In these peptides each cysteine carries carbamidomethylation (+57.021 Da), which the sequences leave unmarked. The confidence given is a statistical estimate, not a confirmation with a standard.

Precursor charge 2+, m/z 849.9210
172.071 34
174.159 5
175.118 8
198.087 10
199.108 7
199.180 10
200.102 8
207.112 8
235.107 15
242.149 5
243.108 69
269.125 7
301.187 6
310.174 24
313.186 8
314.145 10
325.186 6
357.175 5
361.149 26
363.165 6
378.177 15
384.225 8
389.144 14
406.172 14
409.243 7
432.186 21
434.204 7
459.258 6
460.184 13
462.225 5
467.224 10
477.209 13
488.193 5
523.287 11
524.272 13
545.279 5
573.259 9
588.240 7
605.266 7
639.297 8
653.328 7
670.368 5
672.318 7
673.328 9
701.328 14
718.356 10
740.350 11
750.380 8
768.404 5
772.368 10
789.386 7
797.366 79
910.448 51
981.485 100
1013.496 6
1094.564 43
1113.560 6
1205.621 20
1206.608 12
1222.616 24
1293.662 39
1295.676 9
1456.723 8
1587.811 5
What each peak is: y2 (310.174); y3 (409.243); y4 (524.272); y5 (639.297); y6 (740.350); y7 (797.366); y8 (910.448); y9 (981.485); y10 (1094.564); y11 (1222.616); y12 (1293.662); y13 (1456.723); b2 (172.071); b3 (243.108); b4 (406.172); b5 (477.209); b6 (605.266); b7 (718.356); b8 (789.386); b4-NH3 (389.144); b5-NH3 (460.184); b6-NH3 (588.240); b7-NH3 (701.328); b8-NH3 (772.368); a4 (378.177); internal AQ (200.102); internal AY-CO (207.112); internal AY (235.107); internal QI (242.149); internal AQI (313.186); internal YAQ (363.165); internal AQIA (384.225); internal AYAQ (434.204)
Proposed peptides:
#1 GNAYAQIAIGTDDVYK, 99%
Elemental formula: C75H115N19O26; Mass error: +0.8 ppm; Share of listed intensity explained: 72%; Backbone bonds with an ion: 13 of 15; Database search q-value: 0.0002; Measured neutral mass: 1697.827 Da

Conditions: The analysed material came from Nicotiana benthamiana. Sample conditions: material: leaf; treatment: biotin labelling; time: 30 min; extract: streptavidin enrichment of biotinylated proteins. The enzyme used for digestion was trypsin. Spectra were acquired by HCD fragmentation; the instrument was Q Exactive.